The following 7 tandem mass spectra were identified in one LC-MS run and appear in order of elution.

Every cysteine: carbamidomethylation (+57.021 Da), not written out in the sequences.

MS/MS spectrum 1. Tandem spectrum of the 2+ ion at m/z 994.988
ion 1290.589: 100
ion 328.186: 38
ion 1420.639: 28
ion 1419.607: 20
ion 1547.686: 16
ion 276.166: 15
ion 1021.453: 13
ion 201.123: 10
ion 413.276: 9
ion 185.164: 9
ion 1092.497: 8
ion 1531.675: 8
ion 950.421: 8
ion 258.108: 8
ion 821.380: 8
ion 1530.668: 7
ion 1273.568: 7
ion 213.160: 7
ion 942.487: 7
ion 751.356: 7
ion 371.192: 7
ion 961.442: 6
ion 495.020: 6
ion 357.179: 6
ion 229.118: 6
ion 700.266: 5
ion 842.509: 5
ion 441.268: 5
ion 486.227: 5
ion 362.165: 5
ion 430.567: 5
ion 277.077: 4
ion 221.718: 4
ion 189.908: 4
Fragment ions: a2 185.164, DI-CO internal 201.123, b2 213.160, DI internal 229.118, QE internal 258.108, y2 276.166, b3 328.186, DIQ internal 357.179, IQE internal 371.192, a4 413.276, b4 441.268, y8 821.380, y9 950.421, y10 1021.453, y11 1092.497, y13-NH3 1273.568, y13 1290.589, y14 1419.607, y15-NH3 1530.668, y15-NH3 iso1 1531.675, y15 1547.686
Shortlist:
#1 LVDIQEPTAAEASGQSDTR selected as M+1 (99%)
PTMs: none; Backbone bonds with an ion: 10 of 18; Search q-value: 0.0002; Protein's organism: Pseudoramibacter alactolyticus

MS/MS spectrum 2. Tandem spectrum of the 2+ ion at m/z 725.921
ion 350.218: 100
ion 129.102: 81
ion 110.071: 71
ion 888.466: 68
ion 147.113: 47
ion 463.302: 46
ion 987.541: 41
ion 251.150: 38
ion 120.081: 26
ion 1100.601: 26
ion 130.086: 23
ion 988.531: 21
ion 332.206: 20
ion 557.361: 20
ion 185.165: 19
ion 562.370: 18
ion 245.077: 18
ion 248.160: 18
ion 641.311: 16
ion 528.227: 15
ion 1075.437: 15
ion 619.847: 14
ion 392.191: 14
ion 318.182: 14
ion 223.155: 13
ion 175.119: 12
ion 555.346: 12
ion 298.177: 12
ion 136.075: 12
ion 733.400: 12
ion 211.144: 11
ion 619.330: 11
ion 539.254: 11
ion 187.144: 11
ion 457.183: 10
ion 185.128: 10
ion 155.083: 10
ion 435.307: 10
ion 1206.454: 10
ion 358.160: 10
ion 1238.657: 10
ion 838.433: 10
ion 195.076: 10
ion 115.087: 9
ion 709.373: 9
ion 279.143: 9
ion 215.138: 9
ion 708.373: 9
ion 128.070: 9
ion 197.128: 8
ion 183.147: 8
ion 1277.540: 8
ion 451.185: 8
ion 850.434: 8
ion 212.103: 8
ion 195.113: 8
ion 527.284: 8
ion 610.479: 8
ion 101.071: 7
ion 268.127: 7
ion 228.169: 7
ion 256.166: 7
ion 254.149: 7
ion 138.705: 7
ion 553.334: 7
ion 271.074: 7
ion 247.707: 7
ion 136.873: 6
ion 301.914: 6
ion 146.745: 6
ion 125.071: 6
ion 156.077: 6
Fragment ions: H immonium 110.071, y1-H2O 129.102, y1-NH3 130.086, y1 147.113, AL internal 185.128, a2 185.165, LT-CO internal 187.144, VP internal 197.128, LT internal 215.138, IH-CO internal 223.155, y2 248.160, IH internal 251.150, VPT internal 298.177, b3-H2O 332.206, b3 350.218, a4 435.307, b4 463.302, PTEEA internal 528.227, b5 562.370, PTEEAL internal 641.311, y8 888.466, y9 987.541
Shortlist:
#1 VIHLVPTEEALTK selected as M+1 (85%)
PTMs: none; Backbone bonds with an ion: 5 of 12; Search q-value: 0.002; Protein's organism: Pseudoramibacter alactolyticus

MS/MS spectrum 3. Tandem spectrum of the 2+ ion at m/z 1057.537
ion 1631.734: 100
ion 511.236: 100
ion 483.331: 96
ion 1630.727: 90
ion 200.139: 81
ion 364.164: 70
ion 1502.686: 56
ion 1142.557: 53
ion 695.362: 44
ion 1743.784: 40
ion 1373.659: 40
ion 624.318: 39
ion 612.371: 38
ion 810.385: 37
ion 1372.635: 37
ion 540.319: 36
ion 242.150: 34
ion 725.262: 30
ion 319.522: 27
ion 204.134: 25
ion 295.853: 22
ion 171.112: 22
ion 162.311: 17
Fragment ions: b2 171.112, AK internal 200.139, y2 204.134, b3 242.150, y3 364.164, b5 483.331, y4 511.236, b6 612.371, y5 624.318, y6 695.362, y7 810.385, y10 1142.557, y12 1372.635, y14 1630.727, y14 iso1 1631.734
Shortlist:
#1 GIAKIEETEGKFDAIFCGK selected as M+1 (99%)
PTMs: only the fixed ones; Backbone bonds with an ion: 12 of 18; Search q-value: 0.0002; Protein's organism: Pseudoramibacter alactolyticus

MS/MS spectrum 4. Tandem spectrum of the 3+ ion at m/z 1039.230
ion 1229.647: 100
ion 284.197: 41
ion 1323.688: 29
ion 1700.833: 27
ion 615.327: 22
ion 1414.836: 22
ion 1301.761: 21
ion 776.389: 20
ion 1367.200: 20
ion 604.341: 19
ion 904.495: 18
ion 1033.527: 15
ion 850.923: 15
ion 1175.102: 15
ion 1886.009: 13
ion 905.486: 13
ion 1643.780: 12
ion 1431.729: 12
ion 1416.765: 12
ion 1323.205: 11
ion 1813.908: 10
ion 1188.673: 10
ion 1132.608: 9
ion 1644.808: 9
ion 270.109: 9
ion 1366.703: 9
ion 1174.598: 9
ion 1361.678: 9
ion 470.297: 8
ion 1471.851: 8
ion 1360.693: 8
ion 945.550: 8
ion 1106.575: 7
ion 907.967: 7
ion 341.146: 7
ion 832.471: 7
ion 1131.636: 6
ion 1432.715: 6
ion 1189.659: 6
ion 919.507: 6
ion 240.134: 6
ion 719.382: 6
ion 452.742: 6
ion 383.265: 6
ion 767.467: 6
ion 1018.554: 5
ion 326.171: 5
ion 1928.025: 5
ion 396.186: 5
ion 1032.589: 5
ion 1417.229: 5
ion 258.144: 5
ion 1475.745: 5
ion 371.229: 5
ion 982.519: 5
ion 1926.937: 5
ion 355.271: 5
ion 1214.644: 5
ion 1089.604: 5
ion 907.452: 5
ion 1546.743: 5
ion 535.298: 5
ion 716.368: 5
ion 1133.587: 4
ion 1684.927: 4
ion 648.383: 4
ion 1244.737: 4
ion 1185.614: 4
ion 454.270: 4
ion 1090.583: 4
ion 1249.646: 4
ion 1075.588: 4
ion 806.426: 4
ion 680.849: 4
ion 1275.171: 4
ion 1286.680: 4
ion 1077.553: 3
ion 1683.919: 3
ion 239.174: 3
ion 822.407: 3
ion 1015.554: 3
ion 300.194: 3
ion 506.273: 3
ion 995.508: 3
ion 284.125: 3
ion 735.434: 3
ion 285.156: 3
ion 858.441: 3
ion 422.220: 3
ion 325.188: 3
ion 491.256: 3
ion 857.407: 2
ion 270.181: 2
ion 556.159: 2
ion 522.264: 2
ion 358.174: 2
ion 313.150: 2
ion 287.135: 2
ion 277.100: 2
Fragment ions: EK-H2O internal 240.134, EK internal 258.144, GPD internal 270.109, PDA internal 284.125, b3 284.197, GNL internal 285.156, LVS internal 300.194, PVE internal 326.171, GPDA internal 341.146, a4 355.271, b4 383.265, y8++ 452.742, b5 470.297, y4 491.256, y5 604.341, y11++ 615.327, y12++ 680.849, y13++ 716.368, y6 719.382, b8 767.467, y7 776.389, y15++ 822.407, y16++ 850.923, y8 904.495, y17++ 907.452, b21-H2O++ 1032.589, y9 1033.527, b11 1075.588, y20++ 1077.553, y10 1132.608, y22++ 1174.598, y22++ iso1 1175.102, b12 1188.673, b24-H2O++ 1189.659, y11 1229.647, b13 1301.761, y25++ 1323.205, y12 1360.693, y26++ 1366.703, y26++ iso1 1367.200, b14 1414.836, y13 1431.729, b15 1471.851, y14 1546.743, y15 1643.780, b17 1683.919, b17 iso1 1684.927, y16 1700.833, y17 1813.908, b19 1886.009
Shortlist:
#1 GILVSPTVHGNLLIGPDAMPVEKGDINTTR selected as M+1 (99%)
PTMs: none; Backbone bonds with an ion: 21 of 29; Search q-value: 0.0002; Protein's organism: Pseudoramibacter alactolyticus

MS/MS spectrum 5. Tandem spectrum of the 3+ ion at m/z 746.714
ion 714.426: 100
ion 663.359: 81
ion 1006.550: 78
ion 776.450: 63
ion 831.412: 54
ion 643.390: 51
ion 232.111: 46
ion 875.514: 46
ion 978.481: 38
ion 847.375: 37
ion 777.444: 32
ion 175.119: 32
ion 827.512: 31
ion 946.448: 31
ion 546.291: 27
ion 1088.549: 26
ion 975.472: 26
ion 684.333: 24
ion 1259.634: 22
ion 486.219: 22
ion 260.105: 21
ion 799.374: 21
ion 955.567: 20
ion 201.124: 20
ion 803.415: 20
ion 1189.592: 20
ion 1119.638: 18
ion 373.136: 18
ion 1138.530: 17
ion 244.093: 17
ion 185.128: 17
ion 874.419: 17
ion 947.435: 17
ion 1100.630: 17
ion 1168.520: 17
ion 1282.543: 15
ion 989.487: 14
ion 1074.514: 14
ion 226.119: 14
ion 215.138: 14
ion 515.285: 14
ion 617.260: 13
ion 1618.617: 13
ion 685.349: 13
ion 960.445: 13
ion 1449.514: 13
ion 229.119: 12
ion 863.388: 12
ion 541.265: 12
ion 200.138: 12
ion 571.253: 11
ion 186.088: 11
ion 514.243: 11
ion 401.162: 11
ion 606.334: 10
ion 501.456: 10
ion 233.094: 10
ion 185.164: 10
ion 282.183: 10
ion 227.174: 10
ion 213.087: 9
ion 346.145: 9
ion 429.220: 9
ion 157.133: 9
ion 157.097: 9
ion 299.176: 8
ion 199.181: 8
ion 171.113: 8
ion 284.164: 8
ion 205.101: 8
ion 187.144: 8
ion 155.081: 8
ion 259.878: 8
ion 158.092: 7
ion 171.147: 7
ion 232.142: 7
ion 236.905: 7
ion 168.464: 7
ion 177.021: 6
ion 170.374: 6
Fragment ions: y1-NH3 158.092, y1 175.119, DAG internal 244.093, b5 514.243, b6 571.253, y6 643.390, b7 684.333, y7 714.426, a8 803.415, y8 827.512, b8 831.412, b17-NH3++ 874.419, y9 955.567, b19++ 975.472, b9 978.481, b10 1138.530, y12 1259.634, b12 1282.543
Shortlist:
#1 GNRDAGLFFCGSQIAGLQGIR selected as M+1 (99%)
PTMs: only the fixed ones; Backbone bonds with an ion: 12 of 20; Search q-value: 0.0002; Protein's organism: Pseudoramibacter alactolyticus

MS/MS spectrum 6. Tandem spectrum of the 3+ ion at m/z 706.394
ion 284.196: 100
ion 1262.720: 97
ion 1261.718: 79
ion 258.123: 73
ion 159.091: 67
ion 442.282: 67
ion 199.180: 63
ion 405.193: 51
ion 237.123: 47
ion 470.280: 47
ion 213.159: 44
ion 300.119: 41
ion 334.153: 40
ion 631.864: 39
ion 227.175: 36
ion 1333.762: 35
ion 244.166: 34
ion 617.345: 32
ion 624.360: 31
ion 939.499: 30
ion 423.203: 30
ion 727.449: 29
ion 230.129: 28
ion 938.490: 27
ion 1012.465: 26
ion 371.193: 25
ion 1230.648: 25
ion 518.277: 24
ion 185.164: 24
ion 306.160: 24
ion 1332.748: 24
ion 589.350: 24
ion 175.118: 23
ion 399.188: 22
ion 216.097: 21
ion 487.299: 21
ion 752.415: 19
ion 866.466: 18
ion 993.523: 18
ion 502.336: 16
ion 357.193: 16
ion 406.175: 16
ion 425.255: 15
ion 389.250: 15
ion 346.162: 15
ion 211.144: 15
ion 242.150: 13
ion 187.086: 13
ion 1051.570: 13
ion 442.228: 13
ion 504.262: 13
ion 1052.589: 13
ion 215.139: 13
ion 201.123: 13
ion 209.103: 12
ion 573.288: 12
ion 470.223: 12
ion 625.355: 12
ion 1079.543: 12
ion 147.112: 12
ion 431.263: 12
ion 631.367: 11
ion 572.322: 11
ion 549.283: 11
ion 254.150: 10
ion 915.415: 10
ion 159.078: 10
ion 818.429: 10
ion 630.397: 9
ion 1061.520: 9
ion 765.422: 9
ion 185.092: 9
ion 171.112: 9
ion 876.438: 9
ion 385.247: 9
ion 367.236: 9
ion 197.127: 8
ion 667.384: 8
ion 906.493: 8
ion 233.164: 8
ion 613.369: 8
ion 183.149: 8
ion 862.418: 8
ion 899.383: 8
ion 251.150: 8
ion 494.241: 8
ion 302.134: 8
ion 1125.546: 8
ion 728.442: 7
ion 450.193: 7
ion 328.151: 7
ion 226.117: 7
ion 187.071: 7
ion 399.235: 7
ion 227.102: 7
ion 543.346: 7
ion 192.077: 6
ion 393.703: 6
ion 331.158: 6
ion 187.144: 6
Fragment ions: W immonium 159.091, y1 175.118, a2 199.180, b2 227.175, GAL internal 242.150, b3 284.196, PSD internal 300.119, SDV internal 302.134, b4-H2O 367.236, b4 385.247, PSDV internal 399.188, PSDVA internal 470.223, y5-NH3 470.280, y5 487.299, y6 624.360, y11++ 631.367, y11++ iso1 631.864, y7 752.415, b8-H2O 765.422, y8 938.490, y8 iso1 939.499, y9 1051.570, y11 1261.718, y11 iso1 1262.720, y12 1332.748, y12 iso1 1333.762
Shortlist:
#1 LLGTPSDVAPILWQHGALAR selected as M+2 (99%)
PTMs: none; Backbone bonds with an ion: 11 of 19; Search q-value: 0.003; Protein's organism: Pseudoramibacter alactolyticus

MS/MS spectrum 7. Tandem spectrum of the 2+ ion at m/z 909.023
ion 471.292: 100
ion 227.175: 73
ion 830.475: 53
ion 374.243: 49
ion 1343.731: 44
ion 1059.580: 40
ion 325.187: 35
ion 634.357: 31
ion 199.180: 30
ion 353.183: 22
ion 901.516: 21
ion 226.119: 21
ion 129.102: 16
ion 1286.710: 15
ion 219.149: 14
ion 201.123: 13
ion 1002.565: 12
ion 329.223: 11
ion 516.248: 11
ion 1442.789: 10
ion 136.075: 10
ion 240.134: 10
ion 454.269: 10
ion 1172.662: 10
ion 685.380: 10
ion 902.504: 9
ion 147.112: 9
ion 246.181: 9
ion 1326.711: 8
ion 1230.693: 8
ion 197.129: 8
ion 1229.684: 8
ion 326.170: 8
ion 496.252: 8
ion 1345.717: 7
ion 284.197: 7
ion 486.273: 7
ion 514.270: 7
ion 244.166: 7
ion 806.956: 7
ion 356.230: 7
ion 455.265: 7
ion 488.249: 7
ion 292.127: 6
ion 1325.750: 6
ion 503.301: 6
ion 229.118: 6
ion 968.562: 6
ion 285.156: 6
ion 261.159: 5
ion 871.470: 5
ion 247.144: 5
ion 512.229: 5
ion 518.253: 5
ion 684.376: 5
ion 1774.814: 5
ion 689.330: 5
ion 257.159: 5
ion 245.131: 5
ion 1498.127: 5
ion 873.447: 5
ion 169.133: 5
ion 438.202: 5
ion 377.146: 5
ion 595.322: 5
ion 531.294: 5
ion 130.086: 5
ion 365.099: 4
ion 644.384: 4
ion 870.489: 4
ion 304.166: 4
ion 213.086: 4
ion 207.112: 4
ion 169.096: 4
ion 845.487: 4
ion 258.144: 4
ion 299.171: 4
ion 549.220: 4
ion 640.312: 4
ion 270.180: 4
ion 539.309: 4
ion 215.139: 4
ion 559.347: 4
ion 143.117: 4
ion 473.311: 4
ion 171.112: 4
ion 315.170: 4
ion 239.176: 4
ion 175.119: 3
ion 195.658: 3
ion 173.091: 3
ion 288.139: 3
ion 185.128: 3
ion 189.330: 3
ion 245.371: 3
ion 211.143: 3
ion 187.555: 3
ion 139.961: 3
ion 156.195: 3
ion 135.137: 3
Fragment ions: y1-H2O 129.102, y1-NH3 130.086, Y immonium 136.075, GL-CO internal 143.117, y1 147.112, AP internal 169.096, PV-CO internal 169.133, GL internal 171.112, TA internal 173.091, PV internal 197.129, a2 199.180, FV-CO internal 219.149, PQ internal 226.119, b2 227.175, y2 246.181, FV internal 247.144, LF internal 261.159, GGGL internal 285.156, FVG internal 304.166, PQV internal 325.187, b3-H2O 356.230, b3 374.243, y4-NH3 454.269, y4 471.292, b4 473.311, VYPQ internal 488.249, y5 634.357, PVYPQV internal 684.376, PVYPQV internal iso1 685.380, y7 830.475, y8 901.516, b11-H2O 968.562, y9 1002.565, y10 1059.580, y11 1172.662, y12 1229.684, y12 iso1 1230.693, y13 1286.710, y14-NH3 1326.711, y14 1343.731, b15 1442.789
Shortlist:
#1 LLFVGGGLGTAPVYPQVK selected as M+1 (99%)
PTMs: none; Backbone bonds with an ion: 15 of 17; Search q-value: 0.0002; Protein's organism: Pseudoramibacter alactolyticus

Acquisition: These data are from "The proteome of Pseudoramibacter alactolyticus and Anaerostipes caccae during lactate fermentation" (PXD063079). Species listed for the study: Anaerostipes caccae and Pseudoramibacter alactolyticus. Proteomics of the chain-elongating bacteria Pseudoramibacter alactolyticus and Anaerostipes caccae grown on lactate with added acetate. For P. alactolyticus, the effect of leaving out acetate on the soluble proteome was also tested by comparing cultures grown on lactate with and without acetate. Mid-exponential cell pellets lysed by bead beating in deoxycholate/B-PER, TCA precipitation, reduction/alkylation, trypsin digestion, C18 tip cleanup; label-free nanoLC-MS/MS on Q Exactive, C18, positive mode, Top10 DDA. Sample details: material: cells; time: mid-exponential phase. The digesting enzyme was trypsin. The spectra come from Q Exactive, and fragmentation was by HCD.